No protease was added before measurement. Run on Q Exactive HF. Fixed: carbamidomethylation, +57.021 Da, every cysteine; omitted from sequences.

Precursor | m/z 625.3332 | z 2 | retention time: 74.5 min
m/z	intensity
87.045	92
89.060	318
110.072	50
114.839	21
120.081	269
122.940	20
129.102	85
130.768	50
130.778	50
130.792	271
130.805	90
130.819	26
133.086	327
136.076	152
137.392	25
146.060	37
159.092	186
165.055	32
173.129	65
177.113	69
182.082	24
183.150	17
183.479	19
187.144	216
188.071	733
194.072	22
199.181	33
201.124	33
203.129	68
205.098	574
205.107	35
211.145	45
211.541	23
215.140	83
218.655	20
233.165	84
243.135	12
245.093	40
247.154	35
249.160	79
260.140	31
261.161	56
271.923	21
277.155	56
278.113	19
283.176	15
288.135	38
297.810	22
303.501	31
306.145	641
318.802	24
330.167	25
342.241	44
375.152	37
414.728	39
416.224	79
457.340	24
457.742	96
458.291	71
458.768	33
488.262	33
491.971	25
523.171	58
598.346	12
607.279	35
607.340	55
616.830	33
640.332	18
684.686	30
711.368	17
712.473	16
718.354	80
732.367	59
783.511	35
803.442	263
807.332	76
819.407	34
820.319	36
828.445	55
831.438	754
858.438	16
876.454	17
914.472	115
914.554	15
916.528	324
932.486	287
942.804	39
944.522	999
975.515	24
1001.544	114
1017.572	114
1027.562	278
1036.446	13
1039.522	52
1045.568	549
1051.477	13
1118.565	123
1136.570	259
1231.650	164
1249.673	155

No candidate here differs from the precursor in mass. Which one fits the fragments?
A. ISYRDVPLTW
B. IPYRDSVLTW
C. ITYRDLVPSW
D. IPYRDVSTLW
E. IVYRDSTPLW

Option B. Matches among the b and y ions: 8 for A, 11 for B, 4 for C, 9 for D and 5 for E.

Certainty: 99%
Annotation: Y immonium 136.076 | W immonium 159.092 | a2 183.150 | int(LT-28) 187.144 | y1 205.098 | b2 211.145 | int(LT) 215.140 | y2-18 288.135 | y2 306.145 | b7^2 416.224 | int(PYRDSV) 718.354 | b6 732.367 | a7 803.442 | b7 831.438 | y7 876.454 | a8 916.528 | b8 944.522 | a9 1017.572 | b9-18 1027.562 | y8 1039.522 | b9 1045.568 | y9-18 1118.565 | y9 1136.570